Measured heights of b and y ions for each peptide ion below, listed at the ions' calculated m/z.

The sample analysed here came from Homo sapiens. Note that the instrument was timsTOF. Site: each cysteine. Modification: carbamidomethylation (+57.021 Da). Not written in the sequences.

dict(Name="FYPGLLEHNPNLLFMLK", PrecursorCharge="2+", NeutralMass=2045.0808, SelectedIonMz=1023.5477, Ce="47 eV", ms2=[
    (408.192,72.1,"b3"),
    (538.306,27.9,"y4"),
    (578.297,47.1,"b5"),
    (651.390,44.2,"y5"),
    (820.424,41.4,"b7"),
    (957.483,100.0,"b8"),
    (975.570,36.5,"y8"),
    (1071.526,100.0,"b9"),
    (1089.613,51.9,"y9"),
    (1168.579,42.3,"b10"),
    (1226.671,42.3,"y10"),
    (1395.706,88.5,"b12"),
    (1468.798,53.9,"y12"),
    (1508.790,36.5,"b13"),
    (1638.904,69.2,"y14")
])

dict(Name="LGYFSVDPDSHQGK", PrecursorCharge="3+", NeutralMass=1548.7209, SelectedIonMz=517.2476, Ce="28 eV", ms2=[
    (334.176,58.1,"b3"),
    (384.685,89.0,"y7 2+"),
    (442.199,72.1,"y8 2+"),
    (469.252,49.3,"y4"),
    (491.733,100.0,"y9 2+"),
    (535.249,72.1,"y10 2+"),
    (556.284,83.1,"y5"),
    (608.783,75.7,"y11 2+"),
    (609.775,75.0,"b11 2+"),
    (667.345,27.9,"b6"),
    (671.311,45.6,"y6"),
    (690.315,97.1,"y12 2+"),
    (718.826,39.0,"y13 2+"),
    (768.363,86.8,"y7"),
    (883.390,63.2,"y8"),
    (982.459,36.8,"y9"),
    (1069.491,24.3,"y10"),
    (1216.559,22.8,"y11")
])

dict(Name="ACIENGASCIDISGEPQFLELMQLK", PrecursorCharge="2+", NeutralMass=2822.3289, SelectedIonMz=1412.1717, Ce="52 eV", ms2=[
    (519.296,36.6,"y4"),
    (716.303,43.9,"b7"),
    (761.423,48.8,"y6"),
    (1076.450,56.1,"b10"),
    (1191.477,28.1,"b11"),
    (1246.686,100.0,"y10"),
    (1304.561,25.6,"b12"),
    (1519.782,29.3,"y13"),
    (1632.867,17.1,"y14")
])

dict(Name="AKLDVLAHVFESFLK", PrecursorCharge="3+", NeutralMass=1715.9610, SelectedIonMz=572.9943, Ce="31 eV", ms2=[
    (313.223,69.7,"b3"),
    (407.265,75.6,"y3"),
    (424.753,62.2,"b8 2+"),
    (428.250,49.6,"b4"),
    (474.287,100.0,"b9 2+"),
    (503.771,100.0,"y8 2+"),
    (623.340,46.2,"y5"),
    (645.366,65.5,"y11 2+"),
    (655.859,77.3,"b12 2+"),
    (702.880,79.0,"y12 2+"),
    (711.440,42.0,"b7"),
    (759.422,73.1,"y13 2+"),
    (770.408,23.5,"y6"),
    (848.499,48.7,"b8"),
    (869.477,54.6,"y7"),
    (1006.536,47.1,"y8")
])

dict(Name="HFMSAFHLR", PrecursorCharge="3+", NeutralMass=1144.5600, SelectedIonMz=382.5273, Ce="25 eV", ms2=[
    (213.135,55.6,"y3 2+"),
    (285.135,100.0,"b2"),
    (288.203,22.5,"y2"),
    (416.175,42.5,"b3"),
    (425.262,30.7,"y3"),
    (503.207,49.7,"b4"),
    (572.330,53.9,"y4"),
    (574.244,28.4,"b5"),
    (643.367,59.5,"y5"),
    (721.313,27.4,"b6"),
    (730.399,46.4,"y6"),
    (861.440,43.8,"y7")
])

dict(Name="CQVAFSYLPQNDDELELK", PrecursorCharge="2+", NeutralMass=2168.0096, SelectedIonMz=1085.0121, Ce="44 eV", ms2=[
    (388.165,44.4,"b3"),
    (389.239,38.1,"y3"),
    (459.202,52.5,"b4"),
    (606.270,86.9,"b5"),
    (631.366,66.9,"y5"),
    (693.302,35.0,"b6"),
    (746.393,20.6,"y6"),
    (856.366,28.1,"b7"),
    (969.450,24.4,"b8"),
    (1200.574,100.0,"y10"),
    (1313.658,18.1,"y11"),
    (1476.722,17.5,"y12"),
    (1563.754,44.4,"y13")
])

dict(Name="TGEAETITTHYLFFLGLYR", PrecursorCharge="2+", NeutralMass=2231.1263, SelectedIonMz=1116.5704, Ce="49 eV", ms2=[
    (359.156,75.0,"b4"),
    (508.288,100.0,"y4"),
    (589.246,60.0,"b6"),
    (702.330,28.0,"b7"),
    (904.426,45.0,"b9"),
    (1028.593,41.0,"y8"),
    (1191.656,52.0,"y9"),
    (1328.715,33.0,"y10")
])